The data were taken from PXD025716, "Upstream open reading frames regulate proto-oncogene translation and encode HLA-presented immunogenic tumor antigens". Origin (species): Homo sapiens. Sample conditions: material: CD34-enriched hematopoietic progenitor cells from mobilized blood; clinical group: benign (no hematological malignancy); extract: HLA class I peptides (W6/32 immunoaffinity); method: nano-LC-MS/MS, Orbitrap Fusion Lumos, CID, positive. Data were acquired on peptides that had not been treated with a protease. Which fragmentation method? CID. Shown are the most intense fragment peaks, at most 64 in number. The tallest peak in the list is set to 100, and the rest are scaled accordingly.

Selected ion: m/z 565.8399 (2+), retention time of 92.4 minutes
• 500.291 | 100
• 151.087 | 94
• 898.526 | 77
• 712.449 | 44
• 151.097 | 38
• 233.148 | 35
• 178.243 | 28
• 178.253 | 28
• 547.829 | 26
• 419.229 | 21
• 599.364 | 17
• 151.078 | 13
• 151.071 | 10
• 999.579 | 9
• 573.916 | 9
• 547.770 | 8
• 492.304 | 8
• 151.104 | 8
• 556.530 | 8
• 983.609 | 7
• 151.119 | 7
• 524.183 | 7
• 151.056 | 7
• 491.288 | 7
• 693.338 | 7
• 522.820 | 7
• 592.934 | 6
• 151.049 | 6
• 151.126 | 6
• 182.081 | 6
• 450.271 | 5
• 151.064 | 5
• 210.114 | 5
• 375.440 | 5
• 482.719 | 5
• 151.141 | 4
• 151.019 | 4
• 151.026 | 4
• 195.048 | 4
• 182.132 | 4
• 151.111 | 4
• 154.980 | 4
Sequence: RVFPVLWTL
Confidence: confident
Also possible: none
Chemical formula: C57H87N13O11 | Calculated monoisotopic mass: 1129.6648 Da | Explained intensity: 44% | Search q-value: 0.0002 | Observed mass: 1129.665 Da | Order not shown by the fragments: R1-P4
Peak annotations: 233.148 = y2, 419.229 = y3, 491.288 = b8-H2O++, 500.291 = b4, 599.364 = b5, 712.449 = b6, 898.526 = b7, 999.579 = b8